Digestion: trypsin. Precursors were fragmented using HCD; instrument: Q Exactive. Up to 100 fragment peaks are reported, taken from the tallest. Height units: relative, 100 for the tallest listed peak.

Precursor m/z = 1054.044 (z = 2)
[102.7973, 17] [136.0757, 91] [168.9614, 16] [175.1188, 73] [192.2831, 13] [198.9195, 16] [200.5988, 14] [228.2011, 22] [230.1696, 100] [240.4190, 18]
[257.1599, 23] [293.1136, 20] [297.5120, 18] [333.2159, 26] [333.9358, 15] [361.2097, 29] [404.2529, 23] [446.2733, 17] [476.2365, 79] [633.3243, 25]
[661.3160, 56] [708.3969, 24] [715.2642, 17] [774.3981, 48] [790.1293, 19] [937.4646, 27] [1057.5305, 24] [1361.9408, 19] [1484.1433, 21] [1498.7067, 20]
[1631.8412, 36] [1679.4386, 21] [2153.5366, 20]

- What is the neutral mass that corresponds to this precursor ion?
  2106.073 Da, i.e. (m/z − 1.00728) × 2.

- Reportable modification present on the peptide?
  Yes (a TMT 6/10/11-plex tag on the N-terminus).

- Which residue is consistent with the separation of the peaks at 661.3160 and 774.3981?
  The gap comes to 113.0821. The residue that fits is leucine or isoleucine (L/I), residue mass 113.0841.

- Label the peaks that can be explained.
  175.1188 y1 +R, 446.2733 y4 +TAV, 708.3969 y6 +YV, 1057.5305 y9 +GYE, 1631.8412 y14, 361.2097 b1 +[+229.1629]-M, 476.2365 b2 +D, 661.3160 b4 +AN, 774.3981 b5 +L, 937.4646 b6 +Y, 257.1599 y2-NH3, 333.2159 a1, 633.3243 a4, 293.1136 int YE, 136.0757 Y immonium, 230.1696 tag ion

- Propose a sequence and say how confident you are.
  [+229.1629]-MDANLYLGYEYVTAVR
Match confidence: 99%

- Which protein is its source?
  Serotransferrin (TF, P19134), residues 328 to 343; the same sequence is also encoded elsewhere (other genes: 1).